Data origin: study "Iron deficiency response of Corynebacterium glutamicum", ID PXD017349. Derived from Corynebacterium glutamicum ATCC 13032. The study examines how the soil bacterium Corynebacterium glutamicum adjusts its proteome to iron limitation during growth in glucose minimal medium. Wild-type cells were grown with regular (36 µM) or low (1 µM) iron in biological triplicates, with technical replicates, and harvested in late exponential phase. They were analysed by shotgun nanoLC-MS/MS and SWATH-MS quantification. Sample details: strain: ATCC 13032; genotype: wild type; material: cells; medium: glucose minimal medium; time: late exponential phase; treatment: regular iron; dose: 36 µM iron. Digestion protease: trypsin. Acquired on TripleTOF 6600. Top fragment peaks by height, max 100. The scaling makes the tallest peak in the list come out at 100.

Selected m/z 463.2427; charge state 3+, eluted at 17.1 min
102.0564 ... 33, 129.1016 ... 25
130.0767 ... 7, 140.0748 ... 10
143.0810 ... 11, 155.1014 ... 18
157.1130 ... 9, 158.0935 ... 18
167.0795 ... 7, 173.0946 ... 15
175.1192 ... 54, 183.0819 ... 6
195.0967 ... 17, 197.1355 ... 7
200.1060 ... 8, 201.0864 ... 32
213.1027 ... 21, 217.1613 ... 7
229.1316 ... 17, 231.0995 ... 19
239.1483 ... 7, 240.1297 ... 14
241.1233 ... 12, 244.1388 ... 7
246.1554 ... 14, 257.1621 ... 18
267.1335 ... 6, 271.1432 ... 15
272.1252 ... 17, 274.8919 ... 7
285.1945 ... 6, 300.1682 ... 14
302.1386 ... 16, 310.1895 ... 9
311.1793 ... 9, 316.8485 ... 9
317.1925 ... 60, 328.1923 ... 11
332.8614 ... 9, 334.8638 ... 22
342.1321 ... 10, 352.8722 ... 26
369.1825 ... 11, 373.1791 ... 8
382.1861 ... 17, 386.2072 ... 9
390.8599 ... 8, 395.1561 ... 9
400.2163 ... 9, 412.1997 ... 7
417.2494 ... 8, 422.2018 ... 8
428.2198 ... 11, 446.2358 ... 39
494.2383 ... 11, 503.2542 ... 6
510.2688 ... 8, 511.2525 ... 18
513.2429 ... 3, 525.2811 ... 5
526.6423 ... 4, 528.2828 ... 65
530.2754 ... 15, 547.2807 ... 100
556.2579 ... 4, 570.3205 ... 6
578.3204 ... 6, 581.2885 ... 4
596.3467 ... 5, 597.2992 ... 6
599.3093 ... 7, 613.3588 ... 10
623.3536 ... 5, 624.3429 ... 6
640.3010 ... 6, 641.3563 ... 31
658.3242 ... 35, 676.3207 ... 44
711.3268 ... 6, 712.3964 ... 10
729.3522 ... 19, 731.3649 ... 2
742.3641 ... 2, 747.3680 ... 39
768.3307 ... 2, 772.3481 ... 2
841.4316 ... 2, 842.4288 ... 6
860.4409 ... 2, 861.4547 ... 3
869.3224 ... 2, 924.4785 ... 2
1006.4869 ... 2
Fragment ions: y5 547.2807 | b5 528.2828 | y3 317.1925 | y1 175.1192 | y6 676.3207 | y4 446.2358 | y7 747.3680 | y6-H2O 658.3242 | internal AE 201.0864 | b6 641.3563 | y7-H2O 729.3522 | b2 257.1621 | b5-NH3 511.2525 | y1-NH3 158.0935 | y2-NH3 229.1316 | internal AAE 272.1252 | y2 246.1554 | y3-NH3 300.1682 | b2-NH3 240.1297 | internal AA 143.0810 | b3 328.1923 | y4-H2O 428.2198 | b7 712.3964 | b3-H2O 310.1895 | b5-H2O 510.2688 | b2-H2O 239.1483 | b6-NH3 624.3429 | y8-H2O 842.4288 | b6-H2O 623.3536 | b9-H2O 924.4785 | b8 841.4316 | y8 860.4409
Likeliest peptide: KQAAEIAETEAAR
Match confidence: firm, 99%
Alternative assignments: none in contention
PTMs: none; Chemical formula: C57H98N18O22; Precursor mass error: -2.9 ppm; Share of listed intensity explained: 56%; Taxon: Corynebacterium glutamicum; Neutral mass: 1386.706 Da; Residues whose order the peaks leave open: K1-Q2, A4-E5